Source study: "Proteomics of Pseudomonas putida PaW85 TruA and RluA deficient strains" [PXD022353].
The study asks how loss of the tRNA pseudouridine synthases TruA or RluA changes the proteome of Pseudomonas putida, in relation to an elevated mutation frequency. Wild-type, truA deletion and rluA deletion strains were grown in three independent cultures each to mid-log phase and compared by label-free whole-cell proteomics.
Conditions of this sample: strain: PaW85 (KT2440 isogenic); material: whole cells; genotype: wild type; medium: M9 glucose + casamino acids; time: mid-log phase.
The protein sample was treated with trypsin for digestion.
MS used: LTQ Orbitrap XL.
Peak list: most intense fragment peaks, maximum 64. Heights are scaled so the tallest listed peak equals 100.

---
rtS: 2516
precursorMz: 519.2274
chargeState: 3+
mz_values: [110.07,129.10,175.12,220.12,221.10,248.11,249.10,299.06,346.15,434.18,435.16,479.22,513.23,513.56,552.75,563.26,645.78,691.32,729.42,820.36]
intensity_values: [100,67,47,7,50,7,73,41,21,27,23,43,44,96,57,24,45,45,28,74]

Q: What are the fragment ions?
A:
| m/z | ion |
|---|---|
| 175.12 | y1 |
| 563.26 | y4 |
| 691.32 | y5 |
| 820.36 | y6 |
| 479.22 | y7 2+ |
| 552.75 | y8 2+ |
| 645.78 | y10 2+ |
| 248.11 | b2-H2O |
| 249.10 | b2-NH3 |
| 434.18 | b4-H2O |
| 435.16 | b4-NH3 |
| 513.23 | precursor-H2O 3+ |
| 513.56 | precursor-NH3 3+ |
| 110.07 | H immonium |

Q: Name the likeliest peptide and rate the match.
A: QHADFHEQC(+57.02)VER
Probability correct: 99%

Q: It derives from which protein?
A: NADPH-dependent 7-cyano-7-deazaguanine reductase (queF, Q88KX9), residues 218 to 229.